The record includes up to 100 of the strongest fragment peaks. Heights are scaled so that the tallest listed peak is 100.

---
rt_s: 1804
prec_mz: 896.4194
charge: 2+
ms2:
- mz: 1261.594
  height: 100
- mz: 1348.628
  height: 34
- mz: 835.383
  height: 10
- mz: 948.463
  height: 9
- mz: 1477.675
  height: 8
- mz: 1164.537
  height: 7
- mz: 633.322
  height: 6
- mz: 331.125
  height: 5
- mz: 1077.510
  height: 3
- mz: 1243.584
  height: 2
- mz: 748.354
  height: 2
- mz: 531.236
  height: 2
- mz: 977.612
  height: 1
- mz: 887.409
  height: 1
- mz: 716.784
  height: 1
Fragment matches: 633.322 = y5; 748.354 = y6 +D; 835.383 = y7 +S; 948.463 = y8 +L; 1077.510 = y9 +E; 1164.537 = y10 +S; 1261.594 = y11 +P; 1348.628 = y12 +S; 1477.675 = y13 +E; 531.236 = b5; 1243.584 = y11-H2O; 887.409 = precursor-H2O²⁺; 331.125 = int(SNE)
ID: ISNESPSELSDTELDR (0.99)
Modified residues: none | Monoisotopic mass: 1790.8170 Da | Explained intensity: 99% | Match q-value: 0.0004 | Neutral mass: 1790.824 Da | Peptide ends: one end was not made by the enzyme | Order not fixed by the main ion series: I1-N3, T12-R16

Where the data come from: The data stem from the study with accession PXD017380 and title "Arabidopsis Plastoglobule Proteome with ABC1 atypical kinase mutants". Organism(s): Arabidopsis thaliana. Experimental condition: strain: Col-0; time: 2.5 weeks growth; medium: soil, 16 hour photoperiod. enzyme=trypsin. The data come from Q Exactive.